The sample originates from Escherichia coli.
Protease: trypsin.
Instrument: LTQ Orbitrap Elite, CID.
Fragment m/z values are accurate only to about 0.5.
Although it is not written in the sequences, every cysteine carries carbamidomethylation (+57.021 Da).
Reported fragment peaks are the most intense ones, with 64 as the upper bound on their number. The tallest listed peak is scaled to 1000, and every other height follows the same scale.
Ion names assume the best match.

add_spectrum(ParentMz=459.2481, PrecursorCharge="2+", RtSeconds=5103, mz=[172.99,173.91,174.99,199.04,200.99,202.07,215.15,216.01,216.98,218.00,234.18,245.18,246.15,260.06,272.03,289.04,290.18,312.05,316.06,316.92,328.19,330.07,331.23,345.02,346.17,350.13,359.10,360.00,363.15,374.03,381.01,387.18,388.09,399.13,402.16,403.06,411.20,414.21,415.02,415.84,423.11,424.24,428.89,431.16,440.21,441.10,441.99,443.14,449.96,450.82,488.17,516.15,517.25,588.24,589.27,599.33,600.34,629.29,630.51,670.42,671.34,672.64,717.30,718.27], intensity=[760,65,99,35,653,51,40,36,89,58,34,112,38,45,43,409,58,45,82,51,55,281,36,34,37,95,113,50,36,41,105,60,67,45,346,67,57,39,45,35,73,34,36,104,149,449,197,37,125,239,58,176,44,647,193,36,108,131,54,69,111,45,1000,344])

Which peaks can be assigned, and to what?
y1 +R: 174.99
y2 +N: 289.04
y3 +L: 402.16
y4 +W: 588.24
y5 +E: 717.30
y5++: 359.10
b2 +SL: 200.99
b3 +E: 330.07
b4 +W: 516.15
b5 +L: 629.29
y2-NH3: 272.03
y5-H2O++: 350.13
b3-H2O: 312.05
a2: 172.99
a4: 488.17
parent-H2O++: 449.96
y3 isotope: 403.06
b4 isotope: 517.25
y4 isotope: 589.27
y5 isotope: 718.27

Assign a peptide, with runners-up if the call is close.
SLEWLNR
How sure: almost certain

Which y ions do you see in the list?
y1, y2, y3, y4 and y5.

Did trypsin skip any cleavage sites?
It has none.

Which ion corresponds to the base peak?
m/z: 717.30 | Ion: y5 | Description: the last 5 residues (EWLNR), charge 1+

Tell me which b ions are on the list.
b2, b3, b4 and b5.